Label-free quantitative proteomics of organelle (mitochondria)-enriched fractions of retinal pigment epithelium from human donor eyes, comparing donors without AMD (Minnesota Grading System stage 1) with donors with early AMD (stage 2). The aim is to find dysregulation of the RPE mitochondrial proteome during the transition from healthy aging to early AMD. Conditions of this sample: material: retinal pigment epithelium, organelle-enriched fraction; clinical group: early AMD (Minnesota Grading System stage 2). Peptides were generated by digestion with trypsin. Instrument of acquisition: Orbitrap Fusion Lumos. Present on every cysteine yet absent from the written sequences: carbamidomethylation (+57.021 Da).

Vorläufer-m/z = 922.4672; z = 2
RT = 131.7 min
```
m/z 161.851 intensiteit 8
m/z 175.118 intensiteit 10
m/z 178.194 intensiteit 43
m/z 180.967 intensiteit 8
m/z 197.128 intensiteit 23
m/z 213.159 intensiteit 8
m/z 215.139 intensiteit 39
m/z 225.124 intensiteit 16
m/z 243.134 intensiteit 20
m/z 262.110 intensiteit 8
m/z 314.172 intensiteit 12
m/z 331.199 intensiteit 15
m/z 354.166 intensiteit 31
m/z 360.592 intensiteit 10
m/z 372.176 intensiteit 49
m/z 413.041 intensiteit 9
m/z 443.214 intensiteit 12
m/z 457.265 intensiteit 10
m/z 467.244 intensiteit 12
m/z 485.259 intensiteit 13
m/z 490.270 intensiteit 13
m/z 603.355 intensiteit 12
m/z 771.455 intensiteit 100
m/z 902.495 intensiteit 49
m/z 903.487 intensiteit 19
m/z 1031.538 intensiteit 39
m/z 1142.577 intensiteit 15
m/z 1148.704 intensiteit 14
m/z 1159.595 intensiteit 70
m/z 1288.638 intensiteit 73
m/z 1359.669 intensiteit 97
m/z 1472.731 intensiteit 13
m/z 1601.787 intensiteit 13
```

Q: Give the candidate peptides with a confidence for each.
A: EIEIAEQEMPALMALR, 99%

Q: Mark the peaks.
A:
y1 175.12
y7 771.46
y8 902.50
y9 1031.54
y10 1159.60
y11 1288.64
y12 1359.67
y14 1601.79
b2 243.13
b3 372.18
b4 485.26
y10-17 1142.58
b2-18 225.12
b3-18 354.17
b4-18 467.24
a2 215.14
a4 457.27
int. EIA 314.17
int. EIAE 443.21

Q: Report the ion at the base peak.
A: That peak, m/z 771.455, is y7: the last 7 residues (PALMALR), charge 1+.

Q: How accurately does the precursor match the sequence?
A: The theoretical m/z is 922.4683, which gives an error of -1.1 ppm.